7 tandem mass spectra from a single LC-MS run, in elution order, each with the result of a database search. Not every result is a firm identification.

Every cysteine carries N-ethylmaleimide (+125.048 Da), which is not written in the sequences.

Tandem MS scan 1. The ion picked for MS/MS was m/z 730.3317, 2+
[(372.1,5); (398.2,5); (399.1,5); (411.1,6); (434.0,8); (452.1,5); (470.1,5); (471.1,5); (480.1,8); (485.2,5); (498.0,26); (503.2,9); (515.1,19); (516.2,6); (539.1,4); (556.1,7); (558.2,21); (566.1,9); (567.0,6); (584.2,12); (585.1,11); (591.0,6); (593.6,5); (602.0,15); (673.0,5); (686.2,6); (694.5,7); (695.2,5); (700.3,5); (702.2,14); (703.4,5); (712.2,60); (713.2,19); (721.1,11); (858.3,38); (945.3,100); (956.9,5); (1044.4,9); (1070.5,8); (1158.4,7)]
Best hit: N[Deamidated]GENVSPEEIENK, 85%; alternatively NGEN[Deamidated]VSPEEIENK, 5%
Precursor mass error: +1.0 ppm
Measured neutral mass: 1458.649 Da
Annotated peaks (best match): 399.1 = b4-NH3, 485.2 = y4-H2O, 498.0 = b5-NH3, 503.2 = y4, 515.1 = b5, 516.2 = b5 M+1, 584.2 = b6-H2O, 721.1 = prec-H2O²⁺, 858.3 = y7, 945.3 = y8, 1044.4 = y9, 1070.5 = b10, 1158.4 = y10

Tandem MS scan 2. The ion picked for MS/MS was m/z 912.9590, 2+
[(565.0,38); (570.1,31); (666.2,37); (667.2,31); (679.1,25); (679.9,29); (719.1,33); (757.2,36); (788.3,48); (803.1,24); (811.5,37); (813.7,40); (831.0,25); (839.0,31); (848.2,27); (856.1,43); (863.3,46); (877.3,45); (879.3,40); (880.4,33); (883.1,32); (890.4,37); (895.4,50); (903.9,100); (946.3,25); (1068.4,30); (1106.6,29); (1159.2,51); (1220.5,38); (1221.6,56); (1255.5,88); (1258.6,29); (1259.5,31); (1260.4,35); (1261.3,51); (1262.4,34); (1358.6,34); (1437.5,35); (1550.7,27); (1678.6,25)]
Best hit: FTFAHN[Deamidated]NLNVYDLQK, 60%; alternatively FTFAHNNLNVYDLQK at M+1, 25%
Measured neutral mass: 1823.903 Da
Annotated peaks (best match): 666.2 = y5, 679.9 = y11²⁺, 719.1 = b6, 879.3 = y7, 903.9 = prec-H2O²⁺, 946.3 = b8, 1106.6 = y9, 1221.6 = y10, 1358.6 = y11, 1437.5 = b12, 1550.7 = b13, 1678.6 = b14

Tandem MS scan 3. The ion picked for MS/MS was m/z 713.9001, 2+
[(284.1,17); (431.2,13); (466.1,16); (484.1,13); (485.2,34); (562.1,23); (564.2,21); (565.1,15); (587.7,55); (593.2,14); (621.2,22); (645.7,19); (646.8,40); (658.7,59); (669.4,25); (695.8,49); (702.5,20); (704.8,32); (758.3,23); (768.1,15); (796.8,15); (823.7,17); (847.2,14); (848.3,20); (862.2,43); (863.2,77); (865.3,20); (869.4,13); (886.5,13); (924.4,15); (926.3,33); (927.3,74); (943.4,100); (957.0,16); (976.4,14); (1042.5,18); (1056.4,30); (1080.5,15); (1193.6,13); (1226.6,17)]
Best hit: PADTVGQVAQILSK, 99%
Precursor mass error: +2.0 ppm
Measured neutral mass: 1425.786 Da
Annotated peaks: 284.1 = b3, 466.1 = b5-H2O, 484.1 = b5, 704.8 = prec-H2O²⁺, 758.3 = y7, 869.4 = y8-NH3, 886.5 = y8, 943.4 = y9, 1042.5 = y10, 1080.5 = b11, 1193.6 = b12

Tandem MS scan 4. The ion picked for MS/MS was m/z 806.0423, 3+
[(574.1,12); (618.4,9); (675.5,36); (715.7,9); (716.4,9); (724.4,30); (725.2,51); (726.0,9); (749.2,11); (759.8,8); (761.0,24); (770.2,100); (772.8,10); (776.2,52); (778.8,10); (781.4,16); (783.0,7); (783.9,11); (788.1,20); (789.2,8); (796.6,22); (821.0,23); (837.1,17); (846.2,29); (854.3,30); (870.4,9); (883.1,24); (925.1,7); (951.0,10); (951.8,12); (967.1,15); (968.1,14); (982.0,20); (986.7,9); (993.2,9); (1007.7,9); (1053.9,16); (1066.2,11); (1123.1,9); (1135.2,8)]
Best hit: HLNPTGSSVDCIVIENDGEYK at M+1, 90%
Measured neutral mass: 2415.105 Da (M+1 peak)
Annotated peaks: 675.5 = b12²⁺, 725.2 = y6, 726.0 = y6 M+1, 776.2 = b8-H2O, 781.4 = b14²⁺, 854.3 = y7, 1066.2 = y9, 1135.2 = b20²⁺

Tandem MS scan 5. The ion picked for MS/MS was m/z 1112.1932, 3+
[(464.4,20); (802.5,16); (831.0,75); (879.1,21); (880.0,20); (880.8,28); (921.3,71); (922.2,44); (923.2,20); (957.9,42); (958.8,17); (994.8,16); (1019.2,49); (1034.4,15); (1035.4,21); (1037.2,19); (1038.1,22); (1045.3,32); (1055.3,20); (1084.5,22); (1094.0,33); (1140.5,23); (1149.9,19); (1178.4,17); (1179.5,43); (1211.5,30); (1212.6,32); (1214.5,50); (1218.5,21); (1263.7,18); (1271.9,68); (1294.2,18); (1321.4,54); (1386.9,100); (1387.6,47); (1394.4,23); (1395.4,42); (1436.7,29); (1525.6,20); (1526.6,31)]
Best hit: YDALVMVDESHSAGVVGPTGHGVAEQFNAYGR at M+1, 85%
Measured neutral mass: 3333.558 Da (M+1 peak)
Annotated peaks: 802.5 = y15²⁺, 831.0 = y16²⁺, 880.8 = y17²⁺, 957.9 = y28³⁺, 1019.2 = y30³⁺, 1055.3 = y9, 1140.5 = b23²⁺ or y23-H2O²⁺, 1149.9 = y23²⁺, 1211.5 = y11, 1214.5 = y24²⁺, 1271.9 = y25²⁺, 1321.4 = y26²⁺, 1386.9 = y27²⁺, 1436.7 = y28²⁺

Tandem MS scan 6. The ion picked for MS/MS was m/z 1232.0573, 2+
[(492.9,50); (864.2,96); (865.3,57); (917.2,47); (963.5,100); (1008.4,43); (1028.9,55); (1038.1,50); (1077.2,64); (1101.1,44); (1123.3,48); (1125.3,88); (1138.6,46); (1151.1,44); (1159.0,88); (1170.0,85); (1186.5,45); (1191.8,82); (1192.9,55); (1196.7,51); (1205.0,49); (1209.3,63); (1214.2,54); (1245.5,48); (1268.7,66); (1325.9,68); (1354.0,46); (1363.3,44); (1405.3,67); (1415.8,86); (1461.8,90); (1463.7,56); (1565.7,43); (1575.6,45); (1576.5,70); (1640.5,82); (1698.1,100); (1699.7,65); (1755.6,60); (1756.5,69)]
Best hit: AASNESFGYNTDEIVSSDIVGMR at M+1, 20%; alternatively AASNESFGYN[Deamidated]TDEIVSSDIVGMR, 10%
Measured neutral mass: 2462.100 Da (M+1 peak)
Annotated peaks (best match): 864.2 = y8, 865.3 = y8 M+1, 963.5 = y9, 1755.6 = y16, 1756.5 = y16 M+1

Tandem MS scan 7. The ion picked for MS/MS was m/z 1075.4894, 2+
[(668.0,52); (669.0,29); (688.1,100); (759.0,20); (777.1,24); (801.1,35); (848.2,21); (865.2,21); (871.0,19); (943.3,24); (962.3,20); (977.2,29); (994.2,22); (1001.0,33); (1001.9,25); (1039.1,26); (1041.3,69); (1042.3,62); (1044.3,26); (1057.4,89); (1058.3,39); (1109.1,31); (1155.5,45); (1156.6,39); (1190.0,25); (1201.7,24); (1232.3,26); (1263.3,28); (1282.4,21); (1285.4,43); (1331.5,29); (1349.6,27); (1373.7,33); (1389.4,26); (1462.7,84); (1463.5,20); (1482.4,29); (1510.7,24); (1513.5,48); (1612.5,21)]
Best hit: MGYWVDLEN[Deamidated]PYITYDNR, 60%
Measured neutral mass: 2148.964 Da
Annotated peaks: 668.0 = y5, 669.0 = y5 M+1, 865.2 = b7, 994.2 = b8, 1041.3 = y8, 1109.1 = b9, 1285.4 = y10, 1482.4 = b12, 1513.5 = y12, 1612.5 = y13

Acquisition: Protein cleavage by trypsin. Instrument: Orbitrap Fusion Lumos, CID. MS2 resolution: low (0.5 m/z tolerance).